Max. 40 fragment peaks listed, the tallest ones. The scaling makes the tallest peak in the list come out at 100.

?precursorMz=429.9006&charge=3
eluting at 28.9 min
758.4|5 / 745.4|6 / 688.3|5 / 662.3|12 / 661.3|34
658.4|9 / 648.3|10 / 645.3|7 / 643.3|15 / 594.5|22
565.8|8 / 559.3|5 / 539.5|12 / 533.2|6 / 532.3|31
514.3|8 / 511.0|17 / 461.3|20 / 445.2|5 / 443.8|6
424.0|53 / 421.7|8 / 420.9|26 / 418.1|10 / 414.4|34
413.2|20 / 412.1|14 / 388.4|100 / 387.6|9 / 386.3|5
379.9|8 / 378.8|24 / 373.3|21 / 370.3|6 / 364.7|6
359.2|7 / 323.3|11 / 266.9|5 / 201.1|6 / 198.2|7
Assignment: KANAEELASNLK [probable]
Chemical formula: C54H94N16O20
Intensity explained: 36%
Cleavages seen: 4 of 11
Species: Mus musculus
Measured neutral mass: 1286.680 Da
Order not fixed by the main ion series: K1-E5, S9-K12
Matched peaks:
- y5++, 266.9
- y6++, 323.3
- b7++ or y7-H2O++, 378.8
- y7++, 387.6
- b8++, 414.4
- parent-H2O+++, 424.0
- y4, 461.3
- b5, 514.3
- y5, 532.3
- y5 13C, 533.2
- b6, 643.3
- y6, 645.3

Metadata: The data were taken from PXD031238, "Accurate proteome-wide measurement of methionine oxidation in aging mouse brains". The sample derives from Mus musculus. The sample: strain: C57BL/6; material: brain cortex. Protein digestion was performed with trypsin. The peptide ions were fragmented by CID; the mass spectrometer was Orbitrap Fusion Lumos. Low-resolution MS/MS; allow 0.5 m/z on fragment masses.